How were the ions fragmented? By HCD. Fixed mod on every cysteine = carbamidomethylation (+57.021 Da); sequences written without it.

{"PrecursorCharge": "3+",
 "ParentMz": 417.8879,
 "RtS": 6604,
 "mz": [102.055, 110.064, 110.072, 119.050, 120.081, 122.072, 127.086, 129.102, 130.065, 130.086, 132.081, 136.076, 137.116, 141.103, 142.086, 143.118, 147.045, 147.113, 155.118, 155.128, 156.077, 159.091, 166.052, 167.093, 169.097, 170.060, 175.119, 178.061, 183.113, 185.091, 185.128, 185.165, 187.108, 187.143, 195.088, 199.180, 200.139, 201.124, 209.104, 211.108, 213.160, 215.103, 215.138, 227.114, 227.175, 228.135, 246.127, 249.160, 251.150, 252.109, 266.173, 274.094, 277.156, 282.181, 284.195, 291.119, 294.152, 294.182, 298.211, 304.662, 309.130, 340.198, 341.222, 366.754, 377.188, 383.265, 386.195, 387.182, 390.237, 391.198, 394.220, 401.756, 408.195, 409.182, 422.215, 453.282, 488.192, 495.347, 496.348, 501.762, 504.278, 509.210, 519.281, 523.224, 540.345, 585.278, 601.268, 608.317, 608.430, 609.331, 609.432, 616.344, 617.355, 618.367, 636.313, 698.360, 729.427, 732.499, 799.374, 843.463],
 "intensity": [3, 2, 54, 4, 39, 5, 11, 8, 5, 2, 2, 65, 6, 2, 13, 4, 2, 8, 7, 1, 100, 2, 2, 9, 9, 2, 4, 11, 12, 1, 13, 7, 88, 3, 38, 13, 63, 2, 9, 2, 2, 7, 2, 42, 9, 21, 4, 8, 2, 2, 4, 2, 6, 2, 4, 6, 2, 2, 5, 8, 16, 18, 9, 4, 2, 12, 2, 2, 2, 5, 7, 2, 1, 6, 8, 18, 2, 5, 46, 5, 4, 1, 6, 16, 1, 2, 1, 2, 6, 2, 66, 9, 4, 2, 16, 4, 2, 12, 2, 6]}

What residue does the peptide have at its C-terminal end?
H = histidine.

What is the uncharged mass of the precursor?
Using (m/z − 1.00728) × 3, the mass is 1250.642 Da.

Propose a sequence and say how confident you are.
N(deam)VGHNIYILAH 99%

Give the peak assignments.
110.07 imm(H), 136.08 imm(Y), 156.08 y(1), 167.09 GH-28 internal, 185.13 LA internal, 187.11 a(2), 195.09 GH internal, 199.18 IL-28 internal, 200.14 NI-28 internal, 209.10 y(2)-18, 215.10 b(2), 227.11 y(2), 227.18 IL internal, 228.14 NI internal, 249.16 IY-28 internal, 252.11 HN internal, 277.16 IY internal, 298.21 ILA internal, 309.13 GHN internal, 340.20 y(3), 390.24 IYI internal, 391.20 NIY internal, 409.18 b(4), 422.22 GHNI internal, 453.28 y(4), 504.28 NIYI internal, 519.28 y(9)^2+, 523.22 b(5), 608.32 a(6), 616.34 y(5), 636.31 b(6), 729.43 y(6), 799.37 b(7), 843.46 y(7)

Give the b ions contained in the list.
b2, b4, b5, b6 and b7.

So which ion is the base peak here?
m/z 156.077, ion y(1), the last residue (H), charge 1+.

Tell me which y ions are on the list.
y1, y2, y3, y4, y5, y6, y7 and y9.